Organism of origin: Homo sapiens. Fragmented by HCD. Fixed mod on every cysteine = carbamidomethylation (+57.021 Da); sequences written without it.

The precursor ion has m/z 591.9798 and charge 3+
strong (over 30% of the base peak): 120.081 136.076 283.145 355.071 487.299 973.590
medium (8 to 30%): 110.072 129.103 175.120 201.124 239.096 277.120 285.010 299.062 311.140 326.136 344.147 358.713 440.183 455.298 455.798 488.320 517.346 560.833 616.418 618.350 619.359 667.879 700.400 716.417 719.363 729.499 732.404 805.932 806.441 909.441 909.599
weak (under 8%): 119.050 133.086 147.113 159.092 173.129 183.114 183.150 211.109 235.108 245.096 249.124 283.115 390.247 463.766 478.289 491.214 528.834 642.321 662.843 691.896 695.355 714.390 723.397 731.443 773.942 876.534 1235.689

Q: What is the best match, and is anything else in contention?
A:
  YFEVDFPM(+15.99)IVTRKL (near certain, 99%)

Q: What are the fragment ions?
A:
Imm-F: 120.081
Imm-Y: 136.076
int VT-CO: 173.129
int VT-H2O: 183.114
int VT: 201.124
int PM(+15.99): 245.096
int FE-CO: 249.124
int FE: 277.120
a2: 283.145
b2: 311.140
int EVD-H2O: 326.136
int EVD: 344.147
b3: 440.183
y8-CH4SO²⁺: 455.298
y8-H2O²⁺: 478.289
y8²⁺: 487.299
int FEVD: 491.214
y4: 517.346
y9-CH4SO²⁺: 528.834
y9²⁺: 560.833
y5: 616.418
y10²⁺: 618.350
y11²⁺: 667.879
y12-CH4SO²⁺: 700.400
y12-H2O²⁺: 723.397
y6: 729.499
y12²⁺: 732.404
y13-CH4SO²⁺: 773.942
y13²⁺: 805.932
y7: 876.534
y8: 973.590
y10: 1235.689

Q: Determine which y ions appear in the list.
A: y4, y5, y6, y7, y8, y9, y10, y11, y12 and y13.

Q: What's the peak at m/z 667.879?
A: The m/z 667.879 peak is y11²⁺, meaning the last 11 residues (VDFPMIVTRKL), charge 2+.